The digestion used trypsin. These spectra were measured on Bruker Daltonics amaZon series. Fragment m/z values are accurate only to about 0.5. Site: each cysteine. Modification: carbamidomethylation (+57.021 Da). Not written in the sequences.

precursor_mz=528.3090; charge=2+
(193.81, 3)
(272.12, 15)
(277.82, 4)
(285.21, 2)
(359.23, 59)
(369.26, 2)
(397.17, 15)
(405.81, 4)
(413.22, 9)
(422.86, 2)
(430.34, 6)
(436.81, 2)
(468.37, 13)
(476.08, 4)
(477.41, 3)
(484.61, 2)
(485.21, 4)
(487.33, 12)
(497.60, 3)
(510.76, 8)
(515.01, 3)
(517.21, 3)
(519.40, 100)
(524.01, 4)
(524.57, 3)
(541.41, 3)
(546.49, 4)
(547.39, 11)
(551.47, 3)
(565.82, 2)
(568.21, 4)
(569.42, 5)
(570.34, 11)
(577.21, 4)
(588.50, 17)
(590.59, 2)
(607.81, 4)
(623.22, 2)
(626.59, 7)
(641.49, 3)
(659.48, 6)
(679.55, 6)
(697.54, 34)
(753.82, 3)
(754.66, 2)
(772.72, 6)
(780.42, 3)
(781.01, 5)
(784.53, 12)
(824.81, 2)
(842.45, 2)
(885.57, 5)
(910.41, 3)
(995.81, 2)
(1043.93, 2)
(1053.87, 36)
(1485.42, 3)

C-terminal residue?
Arginine, i.e. R.

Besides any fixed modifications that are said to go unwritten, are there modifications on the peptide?
No.

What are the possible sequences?
AVIIATGASPR (99%)

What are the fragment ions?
{"519.40": "p-H2O++", "359.23": "y3+", "697.54": "b8+", "588.50": "y6+", "397.17": "b4+", "272.12": "y2+", "468.37": "b5+", "784.53": "b9+", "487.33": "y5+", "570.34": "y6-H2O+", "413.22": "y4-NH3+", "626.59": "b7+", "430.34": "y4+", "679.55": "b8-H2O+", "659.48": "y7+", "885.57": "y9+", "569.42": "b6+", "551.47": "b6-H2O+", "641.49": "y7-H2O+", "541.41": "a6+", "369.26": "a4+"}

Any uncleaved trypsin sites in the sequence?
It has none.

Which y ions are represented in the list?
y2, y3, y4, y5, y6, y7 and y9.

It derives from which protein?
Thioredoxin reductase (trxB1, A0A975B551), residues 108 to 118.